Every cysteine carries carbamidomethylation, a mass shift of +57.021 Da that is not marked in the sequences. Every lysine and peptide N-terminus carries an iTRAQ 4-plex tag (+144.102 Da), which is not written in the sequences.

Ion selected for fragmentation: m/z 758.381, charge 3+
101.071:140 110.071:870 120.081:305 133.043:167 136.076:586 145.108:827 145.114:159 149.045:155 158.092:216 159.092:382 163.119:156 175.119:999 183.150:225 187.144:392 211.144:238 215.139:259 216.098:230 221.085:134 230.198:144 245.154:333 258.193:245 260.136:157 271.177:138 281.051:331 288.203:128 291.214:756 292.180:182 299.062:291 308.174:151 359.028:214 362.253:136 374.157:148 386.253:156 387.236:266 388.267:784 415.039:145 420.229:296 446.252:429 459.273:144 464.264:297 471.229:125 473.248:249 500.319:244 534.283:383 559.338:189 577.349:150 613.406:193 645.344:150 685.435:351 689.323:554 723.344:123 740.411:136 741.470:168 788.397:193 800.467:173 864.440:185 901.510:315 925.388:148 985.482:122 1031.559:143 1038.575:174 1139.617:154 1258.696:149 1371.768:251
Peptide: VNDTDVTNMTHTDAVNLLR
Chance of being right: 0.99
Could also be: n/a
Modified residues: only the fixed ones | Backbone bonds with an ion: 10 of 18 | Protein match: Tyrosine-protein phosphatase non-receptor type 13 (Ptpn13, Q64512) | Residues: 1813-1831 | Taxon: Mus musculus | Order taken from the database: V1-D3, T4-D5, T7-M9, A14-L17
Assignments:
m/z 175.119: y1
m/z 110.071: imm H
m/z 145.108: whole tag
m/z 689.323: b5
m/z 685.435: y6
m/z 901.510: y8
m/z 473.248: b3
m/z 158.092: y1-NH3
m/z 788.397: b6
m/z 1038.575: y9
m/z 800.467: y7
m/z 1139.617: y10
m/z 271.177: y2-NH3
m/z 288.203: y2

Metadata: Species sampled: Mus musculus. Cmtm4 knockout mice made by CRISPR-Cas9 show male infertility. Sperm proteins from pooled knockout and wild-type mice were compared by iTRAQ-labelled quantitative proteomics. Sample details: material: sperm; itraq mix: Cmtm4 knockout and wild type. Protein cleavage by trypsin. The data come from Q Exactive.